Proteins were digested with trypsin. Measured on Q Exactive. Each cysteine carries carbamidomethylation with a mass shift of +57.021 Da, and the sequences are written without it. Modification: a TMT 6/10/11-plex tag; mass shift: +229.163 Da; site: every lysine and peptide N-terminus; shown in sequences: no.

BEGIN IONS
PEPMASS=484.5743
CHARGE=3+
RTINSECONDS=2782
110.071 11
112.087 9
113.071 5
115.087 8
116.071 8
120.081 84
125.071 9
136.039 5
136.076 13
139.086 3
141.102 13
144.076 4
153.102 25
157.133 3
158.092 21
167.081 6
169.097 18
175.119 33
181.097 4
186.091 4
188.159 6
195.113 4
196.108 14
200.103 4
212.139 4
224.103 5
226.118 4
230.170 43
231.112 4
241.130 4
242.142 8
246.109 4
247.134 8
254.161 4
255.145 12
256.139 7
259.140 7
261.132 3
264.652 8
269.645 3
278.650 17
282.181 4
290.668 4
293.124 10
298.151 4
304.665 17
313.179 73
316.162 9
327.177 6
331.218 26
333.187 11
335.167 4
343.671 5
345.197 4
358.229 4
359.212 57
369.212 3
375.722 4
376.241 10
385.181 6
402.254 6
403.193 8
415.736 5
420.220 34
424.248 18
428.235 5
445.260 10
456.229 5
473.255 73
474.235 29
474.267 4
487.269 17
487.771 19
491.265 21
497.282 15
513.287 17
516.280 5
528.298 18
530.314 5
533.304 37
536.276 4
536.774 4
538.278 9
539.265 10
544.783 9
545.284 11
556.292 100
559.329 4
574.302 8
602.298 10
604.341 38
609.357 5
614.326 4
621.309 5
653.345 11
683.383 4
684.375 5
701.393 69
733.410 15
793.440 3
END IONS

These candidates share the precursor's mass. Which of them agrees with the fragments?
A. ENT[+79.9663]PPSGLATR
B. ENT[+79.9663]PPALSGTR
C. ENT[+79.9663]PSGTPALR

Answer: B
Per candidate, the matched b and y ions number 5 for A, 8 for B and 4 for C.

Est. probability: 0.99
Peak identities: 112.087: immonium R-NH3, 141.102: int PA-CO, 158.092: y1-NH3, 169.097: int PA, 175.119: y1, 195.113: int PP, 230.170: cleaved tag, 246.109: int SGT, 259.140: y2-NH3, 282.181: int PAL, 316.162: y3-NH3, 331.218: a1, 333.187: y3, 359.212: b1, 369.212: int PALS, 403.193: y4-NH3, 420.220: y4, 445.260: a2, 456.229: b2-NH3, 473.255: b2, 516.280: y5-NH3, 533.304: y5, 556.292: b3-H3PO4, 604.341: y6, 653.345: b4-H3PO4, 683.383: y7-H2O, 701.393: y7